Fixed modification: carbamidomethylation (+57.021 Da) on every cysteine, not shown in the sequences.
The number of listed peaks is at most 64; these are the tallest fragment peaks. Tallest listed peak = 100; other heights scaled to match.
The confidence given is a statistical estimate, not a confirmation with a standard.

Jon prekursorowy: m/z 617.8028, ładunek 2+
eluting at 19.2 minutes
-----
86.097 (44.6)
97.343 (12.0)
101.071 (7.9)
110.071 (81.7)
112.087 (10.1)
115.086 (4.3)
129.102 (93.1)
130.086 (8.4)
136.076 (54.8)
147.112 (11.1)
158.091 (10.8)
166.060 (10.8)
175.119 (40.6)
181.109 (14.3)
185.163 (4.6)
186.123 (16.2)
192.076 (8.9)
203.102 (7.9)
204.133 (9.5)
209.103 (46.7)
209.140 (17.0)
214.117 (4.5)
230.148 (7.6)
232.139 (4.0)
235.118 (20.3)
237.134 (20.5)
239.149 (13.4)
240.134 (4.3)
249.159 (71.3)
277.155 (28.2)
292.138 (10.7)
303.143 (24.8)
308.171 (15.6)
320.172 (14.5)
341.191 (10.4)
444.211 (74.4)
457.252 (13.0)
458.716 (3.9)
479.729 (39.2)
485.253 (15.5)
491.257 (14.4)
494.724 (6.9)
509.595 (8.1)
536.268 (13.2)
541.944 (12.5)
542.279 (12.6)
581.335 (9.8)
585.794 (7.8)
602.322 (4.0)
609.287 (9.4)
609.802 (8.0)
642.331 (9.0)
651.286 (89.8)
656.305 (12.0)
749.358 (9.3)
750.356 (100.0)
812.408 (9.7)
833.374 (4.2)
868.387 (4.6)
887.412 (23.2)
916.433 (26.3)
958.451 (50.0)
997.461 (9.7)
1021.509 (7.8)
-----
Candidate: YIAHVCSTAGR 0.99
Modifications: only the fixed ones
Formula: C52H83N17O16S
Precursor error: -1.1 ppm
Intensity explained: 66%
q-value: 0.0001
Precursor neutral mass: 1233.591 Da
Stretches of unproven order: S7-A9
Fragment annotation: 86.097 is L/I immonium; 110.071 is H immonium; 112.087 is R-17 immonium; 136.076 is Y immonium; 158.091 is y(1)-17; 175.119 is y(1); 181.109 is int. AH-28; 209.103 is int. AH; 209.140 is int. HV-28; 232.139 is y(2); 237.134 is int. HV; 249.159 is a(2); 277.155 is b(2); 308.171 is int. AHV; 444.211 is y(8)^2; 457.252 is a(4); 479.729 is y(9)^2; 485.253 is b(4); 491.257 is y(5); 536.268 is y(10)^2; 609.287 is p-17^2; 651.286 is y(6); 750.356 is y(7); 887.412 is y(8); 958.451 is y(9)

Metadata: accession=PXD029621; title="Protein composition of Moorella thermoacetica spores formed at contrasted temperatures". The sample under study is from Moorella thermoacetica ATCC 39073. Sample details: strain: ATCC 39073; material: spores; treatment: sporulation at 55 °C; medium: meat liver agar; extract: total spore protein extract. The protein sample was treated with trypsin for digestion. Instrument: Exactive Plus (fragmentation by HCD).